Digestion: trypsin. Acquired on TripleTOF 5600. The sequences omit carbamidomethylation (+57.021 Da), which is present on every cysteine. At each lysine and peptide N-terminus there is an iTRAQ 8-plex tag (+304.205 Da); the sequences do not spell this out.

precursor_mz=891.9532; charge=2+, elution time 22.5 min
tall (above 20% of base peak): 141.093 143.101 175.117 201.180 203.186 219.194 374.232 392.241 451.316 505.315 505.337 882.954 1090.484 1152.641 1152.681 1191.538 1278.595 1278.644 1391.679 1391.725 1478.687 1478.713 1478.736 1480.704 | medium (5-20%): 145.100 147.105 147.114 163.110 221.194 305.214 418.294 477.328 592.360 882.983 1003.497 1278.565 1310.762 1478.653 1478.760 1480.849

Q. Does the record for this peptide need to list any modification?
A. Negative.

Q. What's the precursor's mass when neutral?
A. First m/z − 1.00728, then × 2: 1781.892 Da.

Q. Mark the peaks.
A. 175.117 = y1+ | 392.241 = b1+ | 477.328 = a2+ | 505.337 = b2+ | 592.360 = b3+ | 882.954 = parent-H2O++ | 1090.484 = y9+ | 1191.538 = y10+ | 1278.565 = y11+ | 1391.679 = y12+ | 1480.704 = b11+

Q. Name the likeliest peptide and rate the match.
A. SLSTSTMYSFAQR - firm, 99%

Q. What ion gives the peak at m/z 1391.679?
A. m/z 1391.679 is y12+: the last 12 residues (LSTSTMYSFAQR), charge 1+.

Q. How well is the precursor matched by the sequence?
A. The calculated m/z is 891.9535, so the error is -0.4 ppm.

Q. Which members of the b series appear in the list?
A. b1, b2, b3 and b11.

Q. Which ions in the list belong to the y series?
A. y1, y9, y10, y11 and y12.